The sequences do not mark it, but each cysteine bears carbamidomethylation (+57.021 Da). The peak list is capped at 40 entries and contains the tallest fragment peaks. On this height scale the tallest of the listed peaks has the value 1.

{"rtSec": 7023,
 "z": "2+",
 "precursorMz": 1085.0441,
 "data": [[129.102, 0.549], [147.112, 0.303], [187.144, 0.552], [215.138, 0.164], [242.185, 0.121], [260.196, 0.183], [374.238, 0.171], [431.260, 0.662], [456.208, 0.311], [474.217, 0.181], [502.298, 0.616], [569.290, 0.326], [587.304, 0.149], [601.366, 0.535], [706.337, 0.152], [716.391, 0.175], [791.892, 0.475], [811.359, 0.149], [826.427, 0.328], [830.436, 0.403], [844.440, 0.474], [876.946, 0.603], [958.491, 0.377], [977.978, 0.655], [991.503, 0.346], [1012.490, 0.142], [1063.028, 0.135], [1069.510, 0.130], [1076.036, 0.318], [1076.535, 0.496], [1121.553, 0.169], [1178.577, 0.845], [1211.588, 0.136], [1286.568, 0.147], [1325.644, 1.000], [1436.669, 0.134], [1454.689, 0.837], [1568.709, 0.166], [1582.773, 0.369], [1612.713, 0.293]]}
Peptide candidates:
1) TLSDGLKEFGYQNDVAGNIK: 99%
Modified residues: none
Chemical formula: C95H149N25O33
Monoisotopic mass: 2168.0750 Da
Precursor error: -0.6 ppm
Backbone bonds with an ion: 17 of 19
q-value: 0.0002
Observed mass: 2168.074 Da
Order not shown by the fragments: T1-L2, S3-D4
What each peak is:
129.102	y1-H2O
147.112	y1
187.144	a2
215.138	b2
242.185	y2-H2O
260.196	y2
374.238	y3
431.260	y4
456.208	b5-H2O
474.217	b5
502.298	y5
569.290	b6-H2O
587.304	b6
601.366	y6
716.391	y7
791.892	y14^2
826.427	b8-H2O
830.436	y8
844.440	b8
876.946	y16^2
958.491	y9
977.978	y18^2
991.503	b9
1076.036	precursor-H2O^2
1076.535	precursor-NH3^2
1121.553	y10
1178.577	y11
1211.588	b11
1325.644	y12
1436.669	b13-NH3
1454.689	y13
1568.709	b14
1582.773	y14

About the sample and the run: Conditions of this sample: organism: microbial mat metagenome (Epsilon- and Gammaproteobacteria); material: filamentous microbial biofilm; setting: shallow-water marine gas vent, about 3 m depth; extract: total protein, Laemmli buffer and urea, in-gel trypsin digest; method: label-free nanoLC-MS/MS, C18, Q Exactive HF, data-dependent acquisition. For digestion, trypsin was used.